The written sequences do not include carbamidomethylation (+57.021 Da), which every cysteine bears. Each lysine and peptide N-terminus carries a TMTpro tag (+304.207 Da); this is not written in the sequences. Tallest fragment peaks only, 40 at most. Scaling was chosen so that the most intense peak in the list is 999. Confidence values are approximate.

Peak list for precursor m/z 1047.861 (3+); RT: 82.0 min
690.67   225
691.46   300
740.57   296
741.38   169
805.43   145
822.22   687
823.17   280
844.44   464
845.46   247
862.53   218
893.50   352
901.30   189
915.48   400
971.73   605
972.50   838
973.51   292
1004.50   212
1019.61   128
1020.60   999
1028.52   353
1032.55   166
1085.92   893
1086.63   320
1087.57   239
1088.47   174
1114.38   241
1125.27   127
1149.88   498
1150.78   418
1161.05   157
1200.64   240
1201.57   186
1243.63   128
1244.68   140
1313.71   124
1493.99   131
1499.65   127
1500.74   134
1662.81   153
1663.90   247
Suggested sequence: CEVEAPGPVHVYWLLDGAPVQDTER - high
PTMs: only the fixed ones | Elemental formula: C134[13C]7H214N34[15N]2O43S | Monoisotopic mass: 3140.5562 Da | Intensity explained: 66% | Bond coverage: 11 of 24 | Source protein: Inactive tyrosine-protein kinase 7 (PTK7, Q13308) | Stretches of unproven order: C1-E4, P6-V9, H10-V11, P19-R25
Labelled peaks: 740.57 = b11++, 805.43 = b4-NH3, 822.22 = b12++, 844.44 = y7, 845.46 = y7 M+1, 893.50 = b5, 915.48 = y8, 971.73 = b14++, 972.50 = y9, 973.51 = y9 M+1, 1028.52 = b15++, 1085.92 = b16++, 1087.57 = y10, 1088.47 = y10 M+1, 1114.38 = b17++, 1125.27 = y20++, 1149.88 = b18++, 1161.05 = y21++, 1200.64 = y11, 1201.57 = y11 M+1, 1243.63 = b9, 1313.71 = y12, 1499.65 = y13, 1500.74 = y13 M+1, 1662.81 = y14

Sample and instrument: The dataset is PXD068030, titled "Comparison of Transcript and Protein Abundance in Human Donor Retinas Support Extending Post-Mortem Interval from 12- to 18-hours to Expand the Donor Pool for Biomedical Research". The sample was taken from Homo sapiens. enzyme=trypsin. These are CID spectra acquired on Orbitrap Eclipse. Fragment m/z values are accurate only to about 0.5.